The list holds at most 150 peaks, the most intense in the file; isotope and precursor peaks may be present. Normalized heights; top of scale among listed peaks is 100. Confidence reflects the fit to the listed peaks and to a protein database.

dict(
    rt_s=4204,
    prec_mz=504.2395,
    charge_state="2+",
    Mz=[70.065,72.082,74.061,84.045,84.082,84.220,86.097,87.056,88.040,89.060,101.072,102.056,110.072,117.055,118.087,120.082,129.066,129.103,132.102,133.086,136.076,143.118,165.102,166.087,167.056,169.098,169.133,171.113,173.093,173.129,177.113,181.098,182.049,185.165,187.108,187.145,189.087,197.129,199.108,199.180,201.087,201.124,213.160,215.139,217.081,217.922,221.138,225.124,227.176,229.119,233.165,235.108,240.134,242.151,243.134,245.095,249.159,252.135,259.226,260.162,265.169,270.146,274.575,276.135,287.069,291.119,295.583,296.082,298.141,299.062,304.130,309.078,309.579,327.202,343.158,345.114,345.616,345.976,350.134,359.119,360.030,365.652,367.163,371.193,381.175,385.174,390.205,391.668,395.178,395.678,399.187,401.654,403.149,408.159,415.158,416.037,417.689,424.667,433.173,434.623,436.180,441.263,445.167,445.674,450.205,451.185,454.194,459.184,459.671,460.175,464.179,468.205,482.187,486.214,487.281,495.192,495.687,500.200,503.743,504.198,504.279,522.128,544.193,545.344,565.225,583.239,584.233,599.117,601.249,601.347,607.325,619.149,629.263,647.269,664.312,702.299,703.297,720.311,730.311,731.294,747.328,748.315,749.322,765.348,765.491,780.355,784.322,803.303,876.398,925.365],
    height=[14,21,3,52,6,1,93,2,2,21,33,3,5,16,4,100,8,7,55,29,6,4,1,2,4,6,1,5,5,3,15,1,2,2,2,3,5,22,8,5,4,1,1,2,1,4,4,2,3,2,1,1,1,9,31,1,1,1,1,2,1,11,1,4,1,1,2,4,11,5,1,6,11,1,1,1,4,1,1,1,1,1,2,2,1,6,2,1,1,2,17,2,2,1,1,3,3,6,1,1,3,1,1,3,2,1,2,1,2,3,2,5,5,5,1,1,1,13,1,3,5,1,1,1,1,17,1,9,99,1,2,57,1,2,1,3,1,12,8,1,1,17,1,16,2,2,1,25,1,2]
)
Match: TPAESDFQL (99%)
Mods: none; Calculated monoisotopic mass: 1006.4607 Da; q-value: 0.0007; Protein: FERM, ARHGEF and pleckstrin domain-containing protein 1 (FARP1, Q9Y4F1); Location: 207-215; Order not shown by the fragments: T1-P2
Ion assignments: 132.102: y1; 260.162: y2; 199.108: b2; 270.146: b3; 399.187: b4; 486.214: b5; 601.249: b6; 748.315: b7; 243.134: y2-17; 390.205: y3-17; 181.098: b2-18; 252.135: b3-18; 381.175: b4-18; 468.205: b5-18; 583.239: b6-18; 730.311: b7-18; 74.061: a1; 171.113: a2; 242.151: a3; 371.193: a4; 169.098: internal-PA; 173.093: internal-AE-28; 189.087: internal-ES-28; 201.087: internal-AE; 217.081: internal-ES; 276.135: internal-FQ; 298.141: internal-PAE; 350.134: internal-SDF; 385.174: internal-PAES; 403.149: internal-AESD; 500.200: internal-PAESD; 647.269: internal-PAESDF; 70.065: imm. P; 84.045: imm. E-18; 86.097: imm. L/I; 88.040: imm. D; 101.072: imm. Q; 102.056: imm. E; 120.082: imm. F; 749.322: b7 iso1

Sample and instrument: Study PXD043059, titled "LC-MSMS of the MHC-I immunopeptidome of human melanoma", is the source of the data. The biological material was derived from Homo sapiens. Experimental condition: extract: MHC class I immunoprecipitated peptides. No protease was used to prepare these peptides. Data were collected on orbitrap.